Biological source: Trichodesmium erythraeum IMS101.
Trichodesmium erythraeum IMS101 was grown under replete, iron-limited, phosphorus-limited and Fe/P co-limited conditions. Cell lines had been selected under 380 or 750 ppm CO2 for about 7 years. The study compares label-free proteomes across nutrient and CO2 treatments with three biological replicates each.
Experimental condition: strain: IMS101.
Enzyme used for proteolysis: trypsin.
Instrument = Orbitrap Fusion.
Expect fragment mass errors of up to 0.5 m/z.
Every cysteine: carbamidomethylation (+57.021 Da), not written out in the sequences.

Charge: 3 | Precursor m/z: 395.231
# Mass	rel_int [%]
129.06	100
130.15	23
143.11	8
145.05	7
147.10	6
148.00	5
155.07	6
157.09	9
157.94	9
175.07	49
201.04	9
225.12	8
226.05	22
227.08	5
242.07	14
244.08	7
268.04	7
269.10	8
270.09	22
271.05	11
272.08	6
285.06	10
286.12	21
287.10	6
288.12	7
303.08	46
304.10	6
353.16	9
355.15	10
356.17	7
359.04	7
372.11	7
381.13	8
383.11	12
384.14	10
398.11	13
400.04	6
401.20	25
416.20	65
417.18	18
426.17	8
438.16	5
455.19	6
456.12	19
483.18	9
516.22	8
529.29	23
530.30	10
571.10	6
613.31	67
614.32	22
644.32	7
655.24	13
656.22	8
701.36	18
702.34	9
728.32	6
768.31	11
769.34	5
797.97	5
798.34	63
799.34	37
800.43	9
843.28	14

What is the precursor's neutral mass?
1182.671 Da, found by subtracting 1.00728 from the m/z and multiplying the difference by 3.

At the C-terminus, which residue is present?
That is arginine (R).

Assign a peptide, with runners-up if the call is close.
SGLKPGDIIQR (0.99)

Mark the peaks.
y1 175.07; y2 303.08; y3 416.20; y4 529.29; y5 644.32; y6 701.36; y7 798.34; b2 145.05; b5 483.18; b5^2 242.07; b7 655.24; b8 768.31; y2-H2O 285.06; y2-NH3 286.12; y3 isotope 417.18; y4 isotope 530.30; y6 isotope 702.34; b8 isotope 769.34; y7 isotope 799.34